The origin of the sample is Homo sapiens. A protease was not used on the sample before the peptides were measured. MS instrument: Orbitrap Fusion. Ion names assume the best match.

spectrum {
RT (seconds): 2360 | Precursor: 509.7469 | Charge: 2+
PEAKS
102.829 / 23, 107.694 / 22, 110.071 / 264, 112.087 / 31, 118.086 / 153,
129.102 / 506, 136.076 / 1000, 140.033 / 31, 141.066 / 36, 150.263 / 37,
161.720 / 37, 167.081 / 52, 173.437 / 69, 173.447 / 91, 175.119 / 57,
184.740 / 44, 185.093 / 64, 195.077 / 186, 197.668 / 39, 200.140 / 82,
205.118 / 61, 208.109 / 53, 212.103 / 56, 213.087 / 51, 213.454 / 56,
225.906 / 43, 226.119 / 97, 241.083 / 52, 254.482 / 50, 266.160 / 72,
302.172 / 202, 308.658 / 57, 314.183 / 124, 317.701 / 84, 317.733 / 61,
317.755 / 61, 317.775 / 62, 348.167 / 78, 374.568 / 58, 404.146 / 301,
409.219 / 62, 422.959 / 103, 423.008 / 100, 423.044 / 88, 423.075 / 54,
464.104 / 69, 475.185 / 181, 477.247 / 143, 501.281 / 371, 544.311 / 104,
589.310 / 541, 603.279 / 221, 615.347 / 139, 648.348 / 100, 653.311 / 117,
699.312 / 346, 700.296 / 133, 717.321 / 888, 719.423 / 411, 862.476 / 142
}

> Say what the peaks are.
118.086 (y1 +V) | 205.118 (y2 +S) | 302.172 (y3 +P) | 544.311 (y5 +KN) | 615.347 (y6 +A) | 241.083 (b2 +[Gln->pyro-Glu]-QE) | 404.146 (b3 +Y) | 475.185 (b4 +A) | 603.279 (b5 +K) | 717.321 (b6 +N) | 699.312 (b6-H2O) | 700.296 (b6-NH3) | 213.087 (a2) | 167.081 (int. PS-H2O) | 185.093 (int. PS) | 200.140 (int. AK) | 212.103 (int. NP) | 314.183 (int. AKN) | 477.247 (int. YAKN) | 136.076 (immonium Y)

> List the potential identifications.
[Gln->pyro-Glu]-QEYAKNPSV (99%)

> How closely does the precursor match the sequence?
Against the calculated m/z of 509.7456, the error is +2.5 ppm.

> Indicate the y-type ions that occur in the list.
y1, y2, y3, y5 and y6.

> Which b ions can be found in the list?
b2, b3, b4, b5 and b6.

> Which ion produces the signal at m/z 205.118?
The peak at m/z 205.118 is the ion y2, which here means the last 2 residues (SV), charge 1+.